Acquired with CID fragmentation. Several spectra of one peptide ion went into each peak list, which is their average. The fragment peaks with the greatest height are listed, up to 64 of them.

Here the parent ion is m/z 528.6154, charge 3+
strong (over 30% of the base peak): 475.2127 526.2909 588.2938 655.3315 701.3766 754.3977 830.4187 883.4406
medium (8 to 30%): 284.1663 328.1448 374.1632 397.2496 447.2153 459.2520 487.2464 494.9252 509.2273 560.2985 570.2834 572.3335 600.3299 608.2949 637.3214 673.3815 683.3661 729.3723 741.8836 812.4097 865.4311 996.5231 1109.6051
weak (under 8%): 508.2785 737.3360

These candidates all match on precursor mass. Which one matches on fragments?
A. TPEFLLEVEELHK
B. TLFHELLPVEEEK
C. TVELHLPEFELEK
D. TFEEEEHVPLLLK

A, TPEFLLEVEELHK. Matched b and y ion counts: 14 for A, 1 for B, 1 for C and 1 for D.

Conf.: 99%
Peaks accounted for:
284.1663 y2
328.1448 b3
374.1632 PEF internal
397.2496 y3
447.2153 a4
475.2127 b4
487.2464 PEFL internal
494.9252 y12³⁺
508.2785 y4-H2O
509.2273 EELH internal
526.2909 y4
560.2985 a5
570.2834 b5-H2O
588.2938 b5
600.3299 PEFLL internal
637.3214 y5-H2O
655.3315 y5
673.3815 a6
683.3661 b6-H2O
701.3766 b6
729.3723 PEFLLE internal
741.8836 y12²⁺
754.3977 y6
812.4097 b7-H2O
830.4187 b7
865.4311 y7-H2O
883.4406 y7
996.5231 y8
1109.6051 y9